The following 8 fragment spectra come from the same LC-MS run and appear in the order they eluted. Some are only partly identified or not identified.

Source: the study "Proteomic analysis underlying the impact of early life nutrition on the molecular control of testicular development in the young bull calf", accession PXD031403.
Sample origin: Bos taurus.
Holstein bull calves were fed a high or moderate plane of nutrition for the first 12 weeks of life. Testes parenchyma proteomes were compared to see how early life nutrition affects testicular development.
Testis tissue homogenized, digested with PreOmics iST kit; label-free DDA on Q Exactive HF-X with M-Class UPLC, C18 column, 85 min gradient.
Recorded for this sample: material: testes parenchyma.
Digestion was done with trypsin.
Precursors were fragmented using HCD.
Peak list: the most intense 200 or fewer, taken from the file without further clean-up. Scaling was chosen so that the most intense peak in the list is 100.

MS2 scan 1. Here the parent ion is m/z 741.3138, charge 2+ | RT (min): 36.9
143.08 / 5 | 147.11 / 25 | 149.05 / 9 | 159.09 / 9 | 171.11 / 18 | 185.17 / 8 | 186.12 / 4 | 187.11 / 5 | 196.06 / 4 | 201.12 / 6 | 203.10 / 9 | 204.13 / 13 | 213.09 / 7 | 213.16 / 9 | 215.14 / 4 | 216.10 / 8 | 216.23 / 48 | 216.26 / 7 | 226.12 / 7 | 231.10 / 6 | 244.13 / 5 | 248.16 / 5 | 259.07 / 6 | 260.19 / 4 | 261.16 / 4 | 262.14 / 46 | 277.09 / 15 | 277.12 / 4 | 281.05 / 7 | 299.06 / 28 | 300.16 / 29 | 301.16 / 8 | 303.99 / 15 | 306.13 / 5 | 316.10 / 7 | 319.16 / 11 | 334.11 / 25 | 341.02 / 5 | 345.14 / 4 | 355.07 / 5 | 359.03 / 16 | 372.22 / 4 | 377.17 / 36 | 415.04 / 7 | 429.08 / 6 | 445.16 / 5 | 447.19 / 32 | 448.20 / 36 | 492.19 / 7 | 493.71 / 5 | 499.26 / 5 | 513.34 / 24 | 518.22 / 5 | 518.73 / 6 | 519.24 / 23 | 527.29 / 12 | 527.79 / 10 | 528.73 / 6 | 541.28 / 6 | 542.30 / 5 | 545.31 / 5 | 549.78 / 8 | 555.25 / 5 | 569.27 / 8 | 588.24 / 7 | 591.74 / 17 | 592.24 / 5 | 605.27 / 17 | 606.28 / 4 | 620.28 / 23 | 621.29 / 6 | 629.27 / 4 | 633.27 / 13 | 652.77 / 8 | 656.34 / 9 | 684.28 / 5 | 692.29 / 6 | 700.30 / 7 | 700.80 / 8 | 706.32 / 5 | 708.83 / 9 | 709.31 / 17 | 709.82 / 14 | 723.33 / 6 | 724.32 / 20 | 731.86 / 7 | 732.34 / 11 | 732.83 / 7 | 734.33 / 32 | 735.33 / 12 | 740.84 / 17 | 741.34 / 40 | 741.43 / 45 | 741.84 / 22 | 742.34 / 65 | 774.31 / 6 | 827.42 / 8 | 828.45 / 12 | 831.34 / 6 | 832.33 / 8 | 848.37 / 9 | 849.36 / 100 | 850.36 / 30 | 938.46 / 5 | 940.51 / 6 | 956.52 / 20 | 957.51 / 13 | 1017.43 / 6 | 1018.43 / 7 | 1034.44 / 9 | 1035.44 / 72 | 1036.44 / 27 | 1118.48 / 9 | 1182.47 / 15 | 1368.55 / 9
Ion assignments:
147.11 → y1
262.14 → y2
377.17 → y3
448.20 → y4
519.24 → y5
620.28 → y6
734.33 → y7
849.36 → y8
1035.44 → y9
1182.47 → y10
591.74 → y10++
1368.55 → y12
171.11 → b2
300.16 → b3
447.19 → b4
633.27 → b5
244.13 → y2-H2O
831.34 → y8-H2O
832.33 → y8-NH3
1017.43 → y9-H2O
1118.48 → y10-CH4SO
569.27 → b5-CH4SO
605.27 → a5
709.31 → parent-CH4SO++
143.08 → int AA
216.10 → int NT
259.07 → int EM(ox)-H2O
277.09 → int EM(ox)
316.10 → int GEM(ox)-H2O
334.11 → int GEM(ox)
159.09 → imm(W)
301.16 → b3 iso1
592.24 → y10++ iso1
606.28 → a5 iso1
621.29 → y6 iso1
709.82 → parent-CH4SO++ iso1
735.33 → y7 iso1
850.36 → y8 iso1
1018.43 → y9-H2O iso1
1036.44 → y9 iso1
Leading candidate: LGEM(ox)WN(deam)NTAADDK - 0.95
Chemical formula: C61H92N16O25S | Calculated monoisotopic mass: 1480.6140 Da

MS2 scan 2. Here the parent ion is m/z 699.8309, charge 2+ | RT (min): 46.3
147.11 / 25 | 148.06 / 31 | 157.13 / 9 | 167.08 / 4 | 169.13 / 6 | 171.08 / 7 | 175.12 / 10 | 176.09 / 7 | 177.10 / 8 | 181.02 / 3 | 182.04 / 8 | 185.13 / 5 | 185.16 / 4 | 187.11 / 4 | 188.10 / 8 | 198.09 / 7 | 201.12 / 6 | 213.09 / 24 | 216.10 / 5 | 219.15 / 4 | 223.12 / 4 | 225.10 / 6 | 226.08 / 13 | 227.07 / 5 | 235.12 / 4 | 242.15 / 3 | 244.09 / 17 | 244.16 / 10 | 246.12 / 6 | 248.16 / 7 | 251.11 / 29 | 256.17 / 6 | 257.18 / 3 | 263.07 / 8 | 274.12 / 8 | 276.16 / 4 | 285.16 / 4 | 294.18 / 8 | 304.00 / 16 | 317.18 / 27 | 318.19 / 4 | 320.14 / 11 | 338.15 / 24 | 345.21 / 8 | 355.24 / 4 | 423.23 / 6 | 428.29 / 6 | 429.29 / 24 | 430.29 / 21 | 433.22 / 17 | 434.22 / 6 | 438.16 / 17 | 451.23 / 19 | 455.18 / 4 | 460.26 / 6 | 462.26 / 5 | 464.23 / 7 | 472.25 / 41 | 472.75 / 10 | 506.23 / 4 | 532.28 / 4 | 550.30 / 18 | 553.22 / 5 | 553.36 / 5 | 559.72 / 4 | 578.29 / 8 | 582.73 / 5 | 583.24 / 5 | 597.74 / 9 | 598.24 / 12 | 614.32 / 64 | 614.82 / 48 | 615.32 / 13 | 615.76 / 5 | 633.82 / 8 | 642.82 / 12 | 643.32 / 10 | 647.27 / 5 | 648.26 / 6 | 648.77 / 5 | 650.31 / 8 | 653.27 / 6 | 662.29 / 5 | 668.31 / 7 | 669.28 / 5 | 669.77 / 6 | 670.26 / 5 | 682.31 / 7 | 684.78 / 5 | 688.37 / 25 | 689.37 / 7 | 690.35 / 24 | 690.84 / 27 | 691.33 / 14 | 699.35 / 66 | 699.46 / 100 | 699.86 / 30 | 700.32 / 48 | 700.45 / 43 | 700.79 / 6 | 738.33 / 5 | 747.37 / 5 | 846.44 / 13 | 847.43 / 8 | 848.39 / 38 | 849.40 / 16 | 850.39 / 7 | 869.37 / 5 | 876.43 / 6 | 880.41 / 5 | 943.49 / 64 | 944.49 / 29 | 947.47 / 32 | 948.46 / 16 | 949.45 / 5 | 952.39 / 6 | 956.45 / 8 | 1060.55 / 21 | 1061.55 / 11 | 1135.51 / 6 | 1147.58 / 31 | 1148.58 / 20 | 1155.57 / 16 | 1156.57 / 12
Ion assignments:
147.11 → y1
248.16 → y2
464.23 → y4
650.31 → y5
846.44 → y7
943.49 → y8
472.25 → y8++
1155.57 → y10
578.29 → y10++
244.09 → b2
553.22 → b5
226.08 → b2-H2O
227.07 → b2-NH3
438.16 → b4-H2O
216.10 → a2
294.18 → int PPV
472.75 → y8++ iso1
944.49 → y8 iso1
1156.57 → y10 iso1
Leading candidate: QDPDPPVWSETK - 0.99
Chemical formula: C62H91N15O22 | Calculated monoisotopic mass: 1397.6463 Da

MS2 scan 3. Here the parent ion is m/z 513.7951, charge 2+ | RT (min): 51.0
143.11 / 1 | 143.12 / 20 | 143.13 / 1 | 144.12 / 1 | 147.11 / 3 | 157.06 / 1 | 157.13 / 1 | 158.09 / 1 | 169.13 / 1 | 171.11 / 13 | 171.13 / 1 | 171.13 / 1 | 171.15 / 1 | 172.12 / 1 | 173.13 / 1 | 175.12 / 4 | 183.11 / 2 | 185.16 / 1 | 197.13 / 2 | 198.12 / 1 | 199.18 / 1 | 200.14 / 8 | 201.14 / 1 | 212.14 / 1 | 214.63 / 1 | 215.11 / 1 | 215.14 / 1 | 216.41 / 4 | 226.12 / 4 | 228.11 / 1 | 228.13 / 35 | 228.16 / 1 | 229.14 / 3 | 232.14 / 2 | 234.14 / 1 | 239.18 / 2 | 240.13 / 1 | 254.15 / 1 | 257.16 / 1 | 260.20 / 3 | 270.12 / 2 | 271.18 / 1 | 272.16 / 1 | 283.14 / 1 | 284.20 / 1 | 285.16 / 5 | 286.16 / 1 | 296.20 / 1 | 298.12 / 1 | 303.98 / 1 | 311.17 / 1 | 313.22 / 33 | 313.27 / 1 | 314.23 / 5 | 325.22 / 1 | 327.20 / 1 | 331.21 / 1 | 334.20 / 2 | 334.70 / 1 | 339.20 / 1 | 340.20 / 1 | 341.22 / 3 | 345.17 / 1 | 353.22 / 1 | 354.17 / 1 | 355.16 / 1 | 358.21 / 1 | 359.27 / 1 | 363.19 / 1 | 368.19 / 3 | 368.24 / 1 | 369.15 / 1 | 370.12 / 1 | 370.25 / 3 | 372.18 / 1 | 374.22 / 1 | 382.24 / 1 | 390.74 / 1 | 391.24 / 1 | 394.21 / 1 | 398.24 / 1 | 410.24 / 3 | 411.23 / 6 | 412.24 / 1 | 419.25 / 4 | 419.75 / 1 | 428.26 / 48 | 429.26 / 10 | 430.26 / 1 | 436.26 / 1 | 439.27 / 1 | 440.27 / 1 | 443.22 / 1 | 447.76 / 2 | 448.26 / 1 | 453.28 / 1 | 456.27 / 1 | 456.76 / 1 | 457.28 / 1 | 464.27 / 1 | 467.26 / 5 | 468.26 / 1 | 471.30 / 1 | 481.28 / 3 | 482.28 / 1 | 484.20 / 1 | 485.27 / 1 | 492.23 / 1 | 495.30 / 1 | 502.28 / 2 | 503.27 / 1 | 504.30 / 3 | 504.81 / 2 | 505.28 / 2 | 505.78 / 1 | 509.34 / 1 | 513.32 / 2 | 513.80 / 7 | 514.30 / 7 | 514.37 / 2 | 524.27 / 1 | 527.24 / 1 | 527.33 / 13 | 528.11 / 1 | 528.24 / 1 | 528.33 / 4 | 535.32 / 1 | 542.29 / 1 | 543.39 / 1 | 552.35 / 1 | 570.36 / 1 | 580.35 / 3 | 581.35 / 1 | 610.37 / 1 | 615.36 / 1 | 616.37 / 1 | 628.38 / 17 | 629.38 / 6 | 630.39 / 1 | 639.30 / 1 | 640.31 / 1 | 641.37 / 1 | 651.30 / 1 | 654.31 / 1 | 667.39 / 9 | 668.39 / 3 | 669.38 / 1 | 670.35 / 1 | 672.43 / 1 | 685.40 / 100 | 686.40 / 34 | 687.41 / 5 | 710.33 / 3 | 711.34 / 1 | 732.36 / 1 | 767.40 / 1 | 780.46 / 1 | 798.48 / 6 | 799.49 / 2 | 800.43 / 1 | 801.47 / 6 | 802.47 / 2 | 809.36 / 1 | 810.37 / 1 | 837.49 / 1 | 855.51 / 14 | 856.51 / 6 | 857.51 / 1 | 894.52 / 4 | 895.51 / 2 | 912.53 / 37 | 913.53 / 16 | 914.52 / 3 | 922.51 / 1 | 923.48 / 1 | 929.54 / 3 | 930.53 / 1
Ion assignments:
147.11 → y1
260.20 → y2
359.27 → y3
543.39 → y5
672.43 → y6
801.47 → y7
929.54 → y8
226.12 → b2
355.16 → b3
767.40 → b7
456.27 → y8-H2O++
651.30 → b6-NH3
198.12 → a2
505.28 → parent-NH3++
513.80 → parent++
456.76 → y8-H2O++ iso1
505.78 → parent-NH3++ iso1
514.30 → parent++ iso1
802.47 → y7 iso1
Leading candidate: PQEELAVLK - 0.65

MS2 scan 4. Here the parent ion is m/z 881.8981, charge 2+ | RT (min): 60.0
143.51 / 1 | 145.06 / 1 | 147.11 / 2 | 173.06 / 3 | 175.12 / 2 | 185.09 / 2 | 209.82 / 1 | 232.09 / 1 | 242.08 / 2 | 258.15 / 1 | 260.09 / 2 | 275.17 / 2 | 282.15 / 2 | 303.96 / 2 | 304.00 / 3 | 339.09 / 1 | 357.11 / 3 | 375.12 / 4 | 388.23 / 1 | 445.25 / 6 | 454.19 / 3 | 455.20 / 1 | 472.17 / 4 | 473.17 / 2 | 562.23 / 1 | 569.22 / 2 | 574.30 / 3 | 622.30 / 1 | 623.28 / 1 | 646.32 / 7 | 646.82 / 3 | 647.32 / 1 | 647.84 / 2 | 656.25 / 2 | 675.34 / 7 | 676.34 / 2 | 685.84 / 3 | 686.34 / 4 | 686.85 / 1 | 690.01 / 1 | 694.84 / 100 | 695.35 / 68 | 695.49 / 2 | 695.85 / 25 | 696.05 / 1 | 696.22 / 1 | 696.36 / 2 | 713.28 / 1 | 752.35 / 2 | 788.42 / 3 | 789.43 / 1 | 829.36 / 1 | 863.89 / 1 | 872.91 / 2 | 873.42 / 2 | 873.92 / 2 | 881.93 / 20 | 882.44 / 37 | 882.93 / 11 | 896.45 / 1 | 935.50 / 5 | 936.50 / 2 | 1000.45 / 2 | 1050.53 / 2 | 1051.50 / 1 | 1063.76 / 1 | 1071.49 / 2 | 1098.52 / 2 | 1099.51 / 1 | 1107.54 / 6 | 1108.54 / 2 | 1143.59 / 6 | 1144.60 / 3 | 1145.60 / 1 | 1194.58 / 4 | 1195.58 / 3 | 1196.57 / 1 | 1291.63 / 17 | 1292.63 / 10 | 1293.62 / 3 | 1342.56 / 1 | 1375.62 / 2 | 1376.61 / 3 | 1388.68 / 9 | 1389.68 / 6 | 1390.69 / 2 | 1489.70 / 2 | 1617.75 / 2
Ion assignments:
175.12 → y1
388.23 → y4
445.25 → y5
574.30 → y6
675.34 → y7
788.42 → y8
935.50 → y9
1050.53 → y10
1107.54 → y11
1194.58 → y12
1291.63 → y13
646.32 → y13++
1388.68 → y14
694.84 → y14++
752.35 → y15++
173.06 → b2
260.09 → b3
375.12 → b4
472.17 → b5
569.22 → b6
656.25 → b7
713.28 → b8
685.84 → y14-H2O++
242.08 → b3-H2O
357.11 → b4-H2O
145.06 → a2
232.09 → a3
185.09 → int PS
282.15 → int PPS
454.19 → int PPSGD
455.20 → int PPSGD iso1
473.17 → b5 iso1
646.82 → y13++ iso1
686.34 → y14-H2O++ iso1
686.85 → y14-H2O++ iso2
695.35 → y14++ iso1
695.85 → y14++ iso2
789.43 → y8 iso1
936.50 → y9 iso1
1108.54 → y11 iso1
1195.58 → y12 iso1
1292.63 → y13 iso1
1293.62 → y13 iso2
1389.68 → y14 iso1
1390.69 → y14 iso2
Leading candidate: DGSDPPSGDFLTEGGGVR - 0.99
Chemical formula: C73H111N21O30 | Calculated monoisotopic mass: 1761.7806 Da | Specificity: one end was not made by the enzyme

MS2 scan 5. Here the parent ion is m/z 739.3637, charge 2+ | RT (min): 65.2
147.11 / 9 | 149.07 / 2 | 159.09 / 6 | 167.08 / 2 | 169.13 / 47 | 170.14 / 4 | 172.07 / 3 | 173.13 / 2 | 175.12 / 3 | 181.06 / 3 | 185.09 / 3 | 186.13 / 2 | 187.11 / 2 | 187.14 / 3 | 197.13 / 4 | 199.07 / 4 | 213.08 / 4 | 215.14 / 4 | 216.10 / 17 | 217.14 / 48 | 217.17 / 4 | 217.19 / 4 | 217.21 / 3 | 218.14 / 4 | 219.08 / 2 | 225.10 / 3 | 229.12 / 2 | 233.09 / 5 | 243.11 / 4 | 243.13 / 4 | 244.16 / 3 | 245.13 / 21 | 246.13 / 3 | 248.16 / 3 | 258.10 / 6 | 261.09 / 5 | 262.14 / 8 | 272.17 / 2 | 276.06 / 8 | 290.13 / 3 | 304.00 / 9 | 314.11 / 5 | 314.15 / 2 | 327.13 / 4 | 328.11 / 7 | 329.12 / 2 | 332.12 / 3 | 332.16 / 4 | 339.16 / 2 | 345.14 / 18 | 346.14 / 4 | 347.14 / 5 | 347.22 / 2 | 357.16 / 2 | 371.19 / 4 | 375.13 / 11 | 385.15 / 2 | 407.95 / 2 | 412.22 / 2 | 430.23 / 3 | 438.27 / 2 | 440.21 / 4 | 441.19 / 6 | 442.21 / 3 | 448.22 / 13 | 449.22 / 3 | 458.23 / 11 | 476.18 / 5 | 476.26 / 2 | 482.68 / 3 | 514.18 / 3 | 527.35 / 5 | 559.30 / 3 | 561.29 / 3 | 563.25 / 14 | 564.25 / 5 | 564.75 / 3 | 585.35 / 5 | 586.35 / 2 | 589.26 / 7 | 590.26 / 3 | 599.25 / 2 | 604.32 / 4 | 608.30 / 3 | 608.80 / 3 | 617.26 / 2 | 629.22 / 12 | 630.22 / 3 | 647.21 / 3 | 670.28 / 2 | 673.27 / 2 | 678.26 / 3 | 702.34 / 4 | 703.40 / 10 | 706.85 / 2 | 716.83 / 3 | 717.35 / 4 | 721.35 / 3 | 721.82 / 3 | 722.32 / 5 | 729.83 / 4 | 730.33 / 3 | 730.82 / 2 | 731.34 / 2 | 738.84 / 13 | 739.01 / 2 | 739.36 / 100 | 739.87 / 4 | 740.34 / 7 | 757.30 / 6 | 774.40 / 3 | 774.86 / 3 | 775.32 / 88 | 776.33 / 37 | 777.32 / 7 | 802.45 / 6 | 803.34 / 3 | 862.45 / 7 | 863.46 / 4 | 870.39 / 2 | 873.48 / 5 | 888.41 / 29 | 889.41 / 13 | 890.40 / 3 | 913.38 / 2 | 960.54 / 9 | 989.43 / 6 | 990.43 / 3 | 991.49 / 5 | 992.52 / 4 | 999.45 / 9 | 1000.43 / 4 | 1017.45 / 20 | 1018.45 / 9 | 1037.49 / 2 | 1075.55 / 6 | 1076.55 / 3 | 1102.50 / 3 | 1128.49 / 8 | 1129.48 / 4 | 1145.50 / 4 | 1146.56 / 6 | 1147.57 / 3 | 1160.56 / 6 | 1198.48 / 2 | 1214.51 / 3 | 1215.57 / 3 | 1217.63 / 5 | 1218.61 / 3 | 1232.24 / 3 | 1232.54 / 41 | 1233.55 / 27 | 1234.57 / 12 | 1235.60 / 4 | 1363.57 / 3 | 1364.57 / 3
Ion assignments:
147.11 → y1
248.16 → y2
476.26 → y4
604.32 → y5
703.40 → y6
802.45 → y7
873.48 → y8
960.54 → y9
1075.55 → y10
1217.63 → y12
261.09 → b2
332.12 → b3
775.32 → b8
314.11 → b3-H2O
385.15 → b4-H2O
757.30 → b8-H2O
233.09 → a2
739.36 → parent++
776.33 → b8 iso1
1076.55 → y10 iso1
Leading candidate: EMAAN(deam)SAVVQDITK - 0.98
Chemical formula: C61H104N16O24S | Calculated monoisotopic mass: 1476.7130 Da

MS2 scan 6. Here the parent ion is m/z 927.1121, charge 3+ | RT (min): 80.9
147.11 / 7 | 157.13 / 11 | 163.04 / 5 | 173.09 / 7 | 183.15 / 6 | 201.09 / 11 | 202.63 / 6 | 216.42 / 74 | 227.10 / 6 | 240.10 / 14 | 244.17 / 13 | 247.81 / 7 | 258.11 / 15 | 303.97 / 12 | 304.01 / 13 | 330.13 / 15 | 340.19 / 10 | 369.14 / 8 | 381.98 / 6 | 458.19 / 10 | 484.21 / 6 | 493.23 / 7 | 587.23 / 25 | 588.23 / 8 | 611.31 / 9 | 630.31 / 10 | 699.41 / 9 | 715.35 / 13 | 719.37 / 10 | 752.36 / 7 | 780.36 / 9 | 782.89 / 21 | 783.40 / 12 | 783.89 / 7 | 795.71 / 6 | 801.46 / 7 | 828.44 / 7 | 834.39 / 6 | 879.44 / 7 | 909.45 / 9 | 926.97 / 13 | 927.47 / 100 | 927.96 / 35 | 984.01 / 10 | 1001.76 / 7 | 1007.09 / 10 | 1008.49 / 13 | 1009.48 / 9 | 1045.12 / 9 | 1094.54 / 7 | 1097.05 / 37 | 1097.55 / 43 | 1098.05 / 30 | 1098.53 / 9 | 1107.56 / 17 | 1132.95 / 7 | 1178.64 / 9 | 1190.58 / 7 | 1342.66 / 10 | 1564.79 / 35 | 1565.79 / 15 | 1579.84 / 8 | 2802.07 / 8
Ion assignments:
147.11 → y1
493.23 → y5
780.36 → y7
879.44 → y8
1008.49 → y9
1107.56 → y10
1564.79 → y14
782.89 → y14++
984.01 → y18++
1097.05 → y20++
201.09 → b2
330.13 → b3
458.19 → b4
587.23 → b5
173.09 → a2
340.19 → int PEL
484.21 → int EQEP
588.23 → b5 iso1
783.40 → y14++ iso1
1097.55 → y20++ iso1
1098.05 → y20++ iso2
1565.79 → y14 iso1
Leading candidate: AEEQEPELTSTPNFVVEVTK(cm)DGSSK - 0.70

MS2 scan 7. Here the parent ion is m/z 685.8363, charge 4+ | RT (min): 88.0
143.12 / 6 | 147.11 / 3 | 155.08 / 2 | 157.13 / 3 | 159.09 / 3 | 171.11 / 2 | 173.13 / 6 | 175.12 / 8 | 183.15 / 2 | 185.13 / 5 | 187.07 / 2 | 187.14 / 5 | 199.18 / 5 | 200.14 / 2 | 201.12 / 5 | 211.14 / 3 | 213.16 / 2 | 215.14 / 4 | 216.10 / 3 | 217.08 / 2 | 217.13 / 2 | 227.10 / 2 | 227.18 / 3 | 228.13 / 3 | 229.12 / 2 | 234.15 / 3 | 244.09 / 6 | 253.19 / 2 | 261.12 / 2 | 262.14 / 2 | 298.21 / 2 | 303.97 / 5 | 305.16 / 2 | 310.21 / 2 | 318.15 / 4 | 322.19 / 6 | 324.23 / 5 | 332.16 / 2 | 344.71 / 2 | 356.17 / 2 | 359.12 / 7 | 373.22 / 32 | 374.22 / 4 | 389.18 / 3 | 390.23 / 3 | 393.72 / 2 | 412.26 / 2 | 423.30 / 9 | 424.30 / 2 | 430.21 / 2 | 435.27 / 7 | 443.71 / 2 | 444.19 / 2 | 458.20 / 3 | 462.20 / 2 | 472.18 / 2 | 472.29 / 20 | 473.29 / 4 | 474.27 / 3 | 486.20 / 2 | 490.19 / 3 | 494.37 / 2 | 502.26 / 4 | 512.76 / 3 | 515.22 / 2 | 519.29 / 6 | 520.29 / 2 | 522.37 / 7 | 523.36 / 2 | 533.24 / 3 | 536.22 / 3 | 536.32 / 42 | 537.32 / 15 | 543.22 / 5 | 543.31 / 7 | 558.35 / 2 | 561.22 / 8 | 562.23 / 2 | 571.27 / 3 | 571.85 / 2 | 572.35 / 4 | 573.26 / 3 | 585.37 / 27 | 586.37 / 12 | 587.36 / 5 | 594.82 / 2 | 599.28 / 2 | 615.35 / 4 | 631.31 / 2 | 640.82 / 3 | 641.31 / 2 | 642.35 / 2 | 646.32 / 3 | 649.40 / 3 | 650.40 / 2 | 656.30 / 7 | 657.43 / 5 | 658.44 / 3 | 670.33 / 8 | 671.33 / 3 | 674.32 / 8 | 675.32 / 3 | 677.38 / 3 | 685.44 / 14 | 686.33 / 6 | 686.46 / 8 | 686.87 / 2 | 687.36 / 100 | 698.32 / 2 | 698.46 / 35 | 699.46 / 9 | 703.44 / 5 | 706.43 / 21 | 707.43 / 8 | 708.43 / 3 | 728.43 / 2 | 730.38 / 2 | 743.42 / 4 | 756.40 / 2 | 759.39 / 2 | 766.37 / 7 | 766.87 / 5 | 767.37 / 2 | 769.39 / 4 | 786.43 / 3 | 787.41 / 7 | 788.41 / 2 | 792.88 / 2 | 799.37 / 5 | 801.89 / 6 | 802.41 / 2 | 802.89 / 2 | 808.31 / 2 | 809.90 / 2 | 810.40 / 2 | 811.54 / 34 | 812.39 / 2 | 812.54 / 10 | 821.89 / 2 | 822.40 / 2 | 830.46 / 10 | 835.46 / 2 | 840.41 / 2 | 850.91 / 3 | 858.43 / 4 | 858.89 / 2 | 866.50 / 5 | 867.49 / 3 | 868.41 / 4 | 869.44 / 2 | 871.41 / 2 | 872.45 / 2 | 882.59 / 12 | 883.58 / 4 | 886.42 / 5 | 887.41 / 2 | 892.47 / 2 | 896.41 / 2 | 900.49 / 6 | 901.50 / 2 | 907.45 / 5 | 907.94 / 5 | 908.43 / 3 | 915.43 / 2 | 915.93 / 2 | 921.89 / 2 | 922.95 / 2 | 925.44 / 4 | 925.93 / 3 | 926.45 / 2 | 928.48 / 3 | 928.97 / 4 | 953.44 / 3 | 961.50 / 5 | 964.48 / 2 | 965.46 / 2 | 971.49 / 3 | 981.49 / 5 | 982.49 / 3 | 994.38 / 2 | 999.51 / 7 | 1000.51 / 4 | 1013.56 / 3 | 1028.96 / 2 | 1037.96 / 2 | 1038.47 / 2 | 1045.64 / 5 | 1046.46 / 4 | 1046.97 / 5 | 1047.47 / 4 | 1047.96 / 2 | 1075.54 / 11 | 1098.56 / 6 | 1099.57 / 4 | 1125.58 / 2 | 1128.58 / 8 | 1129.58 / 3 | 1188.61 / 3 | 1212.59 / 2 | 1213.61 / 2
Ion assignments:
175.12 → y1
322.19 → y2
435.27 → y3
536.32 → y4
649.40 → y5
706.43 → y6
821.89 → y14++
971.49 → y17++
631.31 → y22++++
356.17 → b3
229.12 → b4++
670.33 → b6
799.37 → b7
886.42 → b8
443.71 → b8++
1098.56 → b10
809.90 → b14++
953.44 → b17++
1046.46 → b19++
305.16 → y2-NH3
519.29 → y4-NH3
344.71 → y6-H2O++
868.41 → b8-H2O
981.49 → b9-H2O
858.89 → b15-NH3++
1037.96 → b19-NH3++
244.09 → int GEG
359.12 → int DGEG
520.29 → y4-NH3 iso1
537.32 → y4 iso1
650.40 → y5 iso1
707.43 → y6 iso1
708.43 → y6 iso2
810.40 → b14++ iso1
887.41 → b8 iso1
982.49 → b9-H2O iso1
1046.97 → b19++ iso1
1047.47 → b19++ iso2
1099.57 → b10 iso1
Leading candidate: FAHTNVESLVNKYDDDGEGITLFR - 0.90
Chemical formula: C121H182N32O41 | Calculated monoisotopic mass: 2739.3140 Da

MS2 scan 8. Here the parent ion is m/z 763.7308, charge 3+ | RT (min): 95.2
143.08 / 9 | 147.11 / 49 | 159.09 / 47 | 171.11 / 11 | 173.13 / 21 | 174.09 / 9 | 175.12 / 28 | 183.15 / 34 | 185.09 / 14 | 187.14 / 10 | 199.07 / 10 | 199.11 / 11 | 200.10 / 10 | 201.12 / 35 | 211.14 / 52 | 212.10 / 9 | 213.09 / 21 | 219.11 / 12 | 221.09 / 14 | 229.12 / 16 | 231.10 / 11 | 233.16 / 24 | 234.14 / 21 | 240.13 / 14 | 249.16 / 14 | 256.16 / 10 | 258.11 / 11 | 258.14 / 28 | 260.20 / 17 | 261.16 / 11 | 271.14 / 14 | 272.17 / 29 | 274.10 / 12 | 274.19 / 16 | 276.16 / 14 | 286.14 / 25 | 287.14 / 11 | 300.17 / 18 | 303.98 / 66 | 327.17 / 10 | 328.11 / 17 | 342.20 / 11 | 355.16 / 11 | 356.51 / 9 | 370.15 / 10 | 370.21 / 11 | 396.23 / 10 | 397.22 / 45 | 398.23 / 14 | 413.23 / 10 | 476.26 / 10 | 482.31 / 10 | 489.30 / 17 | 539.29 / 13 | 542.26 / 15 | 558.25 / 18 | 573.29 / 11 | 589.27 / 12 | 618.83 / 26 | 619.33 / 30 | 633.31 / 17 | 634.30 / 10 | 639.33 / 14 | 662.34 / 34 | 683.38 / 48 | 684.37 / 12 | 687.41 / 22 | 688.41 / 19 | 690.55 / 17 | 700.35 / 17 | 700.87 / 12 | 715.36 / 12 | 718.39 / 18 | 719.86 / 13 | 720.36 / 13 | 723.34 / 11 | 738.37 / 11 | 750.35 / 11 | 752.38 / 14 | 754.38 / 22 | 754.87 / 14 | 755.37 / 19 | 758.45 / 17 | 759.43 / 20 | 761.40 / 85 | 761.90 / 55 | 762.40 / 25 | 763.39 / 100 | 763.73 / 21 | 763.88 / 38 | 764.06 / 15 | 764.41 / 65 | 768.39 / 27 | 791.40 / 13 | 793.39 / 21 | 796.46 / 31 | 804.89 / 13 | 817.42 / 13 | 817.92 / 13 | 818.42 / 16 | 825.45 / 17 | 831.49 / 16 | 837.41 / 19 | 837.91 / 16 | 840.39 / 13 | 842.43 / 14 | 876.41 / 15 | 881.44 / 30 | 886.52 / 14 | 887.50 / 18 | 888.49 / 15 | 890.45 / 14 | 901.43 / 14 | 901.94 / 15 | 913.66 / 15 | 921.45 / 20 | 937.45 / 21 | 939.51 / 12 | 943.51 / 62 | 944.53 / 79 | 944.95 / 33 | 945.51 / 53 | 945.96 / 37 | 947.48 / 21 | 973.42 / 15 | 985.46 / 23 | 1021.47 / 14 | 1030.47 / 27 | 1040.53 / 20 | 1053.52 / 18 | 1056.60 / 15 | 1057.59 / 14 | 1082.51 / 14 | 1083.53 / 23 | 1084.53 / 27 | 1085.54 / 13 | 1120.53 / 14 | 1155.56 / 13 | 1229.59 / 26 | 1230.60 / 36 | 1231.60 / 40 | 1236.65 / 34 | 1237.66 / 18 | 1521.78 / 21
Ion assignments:
147.11 → y1
234.14 → y2
489.30 → y5
683.38 → y7
342.20 → y7++
796.46 → y8
1236.65 → y12
618.83 → y12++
662.34 → y13++
1521.78 → y15
761.40 → y15++
890.45 → y17++
211.14 → b2
397.22 → b3
768.39 → b6
1053.52 → b9
201.12 → y4-NH3++
881.44 → y17-H2O++
183.15 → a2
763.73 → parent+++
256.16 → int AAI
286.14 → int PTS
328.11 → int PDD
558.25 → int WIEE
159.09 → imm(W)
287.14 → int PTS iso1
398.23 → b3 iso1
761.90 → y15++ iso1
764.06 → parent+++ iso1
1237.66 → y12 iso1
Leading candidate: PLWIEEPTSPDDILGHAAISK - 0.99
Chemical formula: C104H161N25O33 | Calculated monoisotopic mass: 2288.1689 Da